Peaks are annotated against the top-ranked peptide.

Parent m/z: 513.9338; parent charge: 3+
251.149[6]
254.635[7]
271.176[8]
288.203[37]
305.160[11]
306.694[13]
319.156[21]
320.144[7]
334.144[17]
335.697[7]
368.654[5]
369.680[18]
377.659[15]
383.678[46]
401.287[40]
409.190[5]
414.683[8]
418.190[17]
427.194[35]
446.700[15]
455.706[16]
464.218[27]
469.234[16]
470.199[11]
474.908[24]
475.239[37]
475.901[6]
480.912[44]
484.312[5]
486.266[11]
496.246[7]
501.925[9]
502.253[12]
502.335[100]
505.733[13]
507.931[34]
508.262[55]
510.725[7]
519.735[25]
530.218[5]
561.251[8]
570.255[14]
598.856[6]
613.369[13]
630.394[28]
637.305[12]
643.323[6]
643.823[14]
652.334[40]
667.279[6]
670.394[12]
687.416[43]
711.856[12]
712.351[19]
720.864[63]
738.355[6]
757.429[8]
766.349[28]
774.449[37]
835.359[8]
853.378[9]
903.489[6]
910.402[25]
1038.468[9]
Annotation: b4++ 254.635, y2-NH3 271.176, y2 288.203, y5-H2O++ 306.694, b5++ 319.156, y6-NH3++ 335.697, b6++ 383.678, y3 401.287, b7-H2O++ 418.190, b7++ 427.194, b8-H2O++ 446.700, b8++ 455.706, y12+++ 480.912, y4 502.335, prec-H2O+++ 507.931, b4 508.262, b9-H2O++ 510.725, b9++ 519.735, internal-RDEE 530.218, b10-H2O++ 561.251, b10++ 570.255, y5-NH3 613.369, y5 630.394, b5 637.305, y11-H2O++ 643.323, y11-NH3++ 643.823, y11++ 652.334, y6-NH3 670.394, y6 687.416, y12-H2O++ 711.856, y12-NH3++ 712.351, y12++ 720.864, a6 738.355, b6 766.349, y7 774.449, b7 853.378, y8 903.489, b8 910.402, b9 1038.468
Assignment: VHRDEESGQTIIR (prob. 0.99)
Modifications: none
Chemical formula: C63H106N22O23
Calculated monoisotopic mass: 1538.7801 Da
Mass error: -0.4 ppm
Bonds covered: 10 of 12
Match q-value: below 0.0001
Organism: Myxococcus xanthus

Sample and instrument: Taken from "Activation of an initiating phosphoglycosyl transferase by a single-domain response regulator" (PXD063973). The sample was taken from Myxococcus xanthus DK 1622. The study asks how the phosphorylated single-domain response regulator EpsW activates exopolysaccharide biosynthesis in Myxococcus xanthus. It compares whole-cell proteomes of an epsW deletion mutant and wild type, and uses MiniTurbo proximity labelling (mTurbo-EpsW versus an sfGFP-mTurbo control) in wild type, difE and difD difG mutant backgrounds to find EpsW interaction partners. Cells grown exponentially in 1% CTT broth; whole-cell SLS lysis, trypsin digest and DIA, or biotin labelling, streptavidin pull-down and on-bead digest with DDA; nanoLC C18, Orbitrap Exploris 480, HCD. Recorded for this sample: strain: DK1622 background; material: cells. Cleavage enzyme: trypsin. Spectra were acquired by HCD fragmentation; the instrument was Orbitrap Exploris 480.